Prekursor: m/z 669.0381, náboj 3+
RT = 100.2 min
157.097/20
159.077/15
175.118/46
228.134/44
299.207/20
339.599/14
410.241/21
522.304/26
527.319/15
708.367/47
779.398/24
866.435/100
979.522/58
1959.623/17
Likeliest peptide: VGAVSIPTSTLLSAADLAYR (prob. 90%)
Stretches of unproven order: V1-G2, V4-I6, P7-L11, A15-D16, L17-Y19
Annotated peaks: 157.097 -> b2 | 159.077 -> internal SA | 175.118 -> y1 | 228.134 -> b3 | 522.304 -> y4 | 527.319 -> b6 | 708.367 -> y6 | 779.398 -> y7 | 866.435 -> y8 | 979.522 -> y9

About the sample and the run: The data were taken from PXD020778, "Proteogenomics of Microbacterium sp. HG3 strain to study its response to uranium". The sample was obtained from Microbacterium sp. Proteins were proteolysed with trypsin. Source instrument: Q Exactive HF.